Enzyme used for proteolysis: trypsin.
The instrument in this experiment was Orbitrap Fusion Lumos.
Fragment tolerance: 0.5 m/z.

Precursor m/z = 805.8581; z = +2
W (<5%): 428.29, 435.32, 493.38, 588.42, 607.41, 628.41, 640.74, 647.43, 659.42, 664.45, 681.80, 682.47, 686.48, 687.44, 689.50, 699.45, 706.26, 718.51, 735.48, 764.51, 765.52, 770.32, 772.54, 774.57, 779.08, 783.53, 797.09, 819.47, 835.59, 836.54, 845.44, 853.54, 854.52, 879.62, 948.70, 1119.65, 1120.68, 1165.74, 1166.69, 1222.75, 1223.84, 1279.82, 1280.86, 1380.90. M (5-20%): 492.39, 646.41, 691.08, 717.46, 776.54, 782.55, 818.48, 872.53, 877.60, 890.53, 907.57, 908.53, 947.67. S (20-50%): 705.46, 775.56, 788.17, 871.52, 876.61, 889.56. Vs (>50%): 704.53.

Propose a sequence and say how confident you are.
ETTGGW(diox)ATAPDGPYR
Assignment confidence: 0.90

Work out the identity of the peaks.
492.39,y4+
493.38,y4+ 13C
607.41,y5+
646.41,b6-H2O+
647.43,b6-H2O+ 13C
664.45,b6+
686.48,y6-H2O+
691.08,y13++
704.53,y6+
705.46,y6+ 13C
717.46,b7-H2O+
718.51,b7-H2O+ 13C
735.48,b7+
775.56,y7+
776.54,y7+ 13C
818.48,b8-H2O+
819.47,b8-H2O+ 13C
836.54,b8+
876.61,y8+
877.60,y8+ 13C
879.62,a9+
889.56,b9-H2O+
907.57,b9+
908.53,b9+ 13C
947.67,y9+
948.70,y9+ 13C
1119.65,b11+
1120.68,b11+ 13C
1165.74,y10+
1166.69,y10+ 13C
1222.75,y11+
1223.84,y11+ 13C
1279.82,y12+
1280.86,y12+ 13C